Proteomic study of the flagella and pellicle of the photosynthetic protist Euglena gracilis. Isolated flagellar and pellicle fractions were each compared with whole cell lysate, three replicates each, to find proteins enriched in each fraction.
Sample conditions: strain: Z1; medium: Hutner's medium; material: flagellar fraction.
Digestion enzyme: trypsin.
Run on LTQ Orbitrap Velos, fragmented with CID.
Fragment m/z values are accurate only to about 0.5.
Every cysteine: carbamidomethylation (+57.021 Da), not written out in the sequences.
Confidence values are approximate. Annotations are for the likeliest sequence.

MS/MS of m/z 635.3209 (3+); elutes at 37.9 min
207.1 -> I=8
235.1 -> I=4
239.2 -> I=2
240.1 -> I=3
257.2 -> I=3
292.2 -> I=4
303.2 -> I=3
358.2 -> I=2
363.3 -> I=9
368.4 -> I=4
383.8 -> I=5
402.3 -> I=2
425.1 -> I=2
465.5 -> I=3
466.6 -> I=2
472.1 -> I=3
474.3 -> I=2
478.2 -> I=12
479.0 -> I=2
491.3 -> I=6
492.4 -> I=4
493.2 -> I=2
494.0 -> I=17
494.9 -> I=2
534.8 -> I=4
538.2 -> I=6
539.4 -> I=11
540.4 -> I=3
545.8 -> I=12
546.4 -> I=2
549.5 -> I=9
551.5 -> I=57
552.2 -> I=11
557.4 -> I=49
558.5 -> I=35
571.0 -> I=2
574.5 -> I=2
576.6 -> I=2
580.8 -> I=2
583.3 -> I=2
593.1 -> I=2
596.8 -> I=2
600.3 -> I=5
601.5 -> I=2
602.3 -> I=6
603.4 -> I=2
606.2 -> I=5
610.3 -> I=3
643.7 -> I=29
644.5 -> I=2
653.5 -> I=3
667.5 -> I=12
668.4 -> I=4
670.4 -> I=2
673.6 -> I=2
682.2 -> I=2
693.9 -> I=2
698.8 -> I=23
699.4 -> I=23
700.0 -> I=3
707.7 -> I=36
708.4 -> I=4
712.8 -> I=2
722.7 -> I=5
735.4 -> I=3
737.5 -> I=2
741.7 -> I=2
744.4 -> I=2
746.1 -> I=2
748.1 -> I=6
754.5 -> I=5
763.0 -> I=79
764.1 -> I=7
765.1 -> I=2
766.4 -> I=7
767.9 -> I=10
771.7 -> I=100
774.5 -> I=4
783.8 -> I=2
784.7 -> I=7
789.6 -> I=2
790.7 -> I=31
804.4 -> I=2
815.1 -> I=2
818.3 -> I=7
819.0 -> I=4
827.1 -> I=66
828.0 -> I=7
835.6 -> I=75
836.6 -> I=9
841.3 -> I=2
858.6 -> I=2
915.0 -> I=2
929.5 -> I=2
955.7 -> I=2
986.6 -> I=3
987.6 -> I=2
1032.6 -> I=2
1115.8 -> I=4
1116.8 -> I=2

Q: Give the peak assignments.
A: 235.1 is b2, 303.2 is y2, 363.3 is b3, 402.3 is y3, 474.3 is b4-NH3, 491.3 is b4, 494.0 is y8++, 539.4 is y4, 540.4 is y4 M+1, 549.5 is y9-H2O++, 557.4 is y14+++, 643.7 is y11++, 667.5 is y5, 668.4 is y5 M+1, 698.8 is y12-H2O++ or y12-NH3++, 707.7 is y12++, 766.4 is y6, 771.7 is y13++, 835.6 is y14++, 929.5 is y7, 986.6 is y8, 987.6 is y8 M+1, 1115.8 is y9, 1116.8 is y9 M+1

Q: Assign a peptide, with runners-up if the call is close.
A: AYQQQGIEGYVQHVQR
Confidence in the match: high

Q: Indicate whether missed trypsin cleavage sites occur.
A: None present.

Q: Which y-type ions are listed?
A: y2, y3, y4, y5, y6, y7, y8, y9, y11, y12, y13 and y14.

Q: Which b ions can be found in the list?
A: b2, b3 and b4.